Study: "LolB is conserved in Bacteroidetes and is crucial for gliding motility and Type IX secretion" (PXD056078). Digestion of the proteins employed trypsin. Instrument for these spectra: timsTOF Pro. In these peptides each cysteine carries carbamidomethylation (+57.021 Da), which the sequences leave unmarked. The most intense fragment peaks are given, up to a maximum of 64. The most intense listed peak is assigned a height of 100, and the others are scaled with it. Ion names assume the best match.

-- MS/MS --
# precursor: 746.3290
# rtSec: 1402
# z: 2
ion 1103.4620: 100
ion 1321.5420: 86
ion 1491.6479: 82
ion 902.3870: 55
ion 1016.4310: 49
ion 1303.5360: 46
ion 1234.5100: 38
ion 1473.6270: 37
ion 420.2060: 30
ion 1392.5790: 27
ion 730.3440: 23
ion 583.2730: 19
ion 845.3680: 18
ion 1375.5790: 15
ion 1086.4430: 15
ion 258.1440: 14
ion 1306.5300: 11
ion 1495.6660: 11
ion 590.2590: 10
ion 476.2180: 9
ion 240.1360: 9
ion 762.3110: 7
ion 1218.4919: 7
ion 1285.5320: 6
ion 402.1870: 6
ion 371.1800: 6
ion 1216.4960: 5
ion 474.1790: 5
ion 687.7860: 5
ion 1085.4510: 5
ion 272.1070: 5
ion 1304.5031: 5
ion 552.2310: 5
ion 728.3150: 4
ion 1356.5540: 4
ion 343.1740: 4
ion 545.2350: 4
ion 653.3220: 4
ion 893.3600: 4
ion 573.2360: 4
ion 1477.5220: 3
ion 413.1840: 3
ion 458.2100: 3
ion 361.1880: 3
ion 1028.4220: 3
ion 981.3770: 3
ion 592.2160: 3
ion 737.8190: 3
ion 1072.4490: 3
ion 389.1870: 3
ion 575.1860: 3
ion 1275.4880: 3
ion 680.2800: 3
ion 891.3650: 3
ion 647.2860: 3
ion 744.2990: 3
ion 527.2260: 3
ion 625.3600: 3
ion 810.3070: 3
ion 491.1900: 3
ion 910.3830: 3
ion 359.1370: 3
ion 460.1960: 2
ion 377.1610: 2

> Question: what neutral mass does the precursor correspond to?
1490.643 Da, which is the difference m/z − 1.00728 multiplied by 2.

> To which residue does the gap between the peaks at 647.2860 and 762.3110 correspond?
A difference of 115.0250 is observed; it matches aspartate (D), residue mass 115.0269.

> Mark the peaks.
240.1360 b3-18
258.1440 b3
361.1880 a4
371.1800 b4-18
389.1870 b4
420.2060 y4
458.2100 b5-18
476.2180 b5
552.2310 y10^2
573.2360 b6-17
583.2730 y5
590.2590 b6
647.2860 b7
687.7860 y13-18^2
730.3440 y6
737.8190 precursor-17^2
744.2990 b8-18
762.3110 b8
845.3680 y7
891.3650 b9-18
902.3870 y8
1016.4310 y9
1072.4490 b10
1085.4510 y10-18
1086.4430 y10-17
1103.4620 y10
1216.4960 b12
1234.5100 y11
1303.5360 y12-18
1304.5031 y12-17
1321.5420 y12
1392.5790 y13
1491.6479 precursor

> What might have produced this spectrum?
VASMSNGDFYGSEK
Certainty: firm, 99%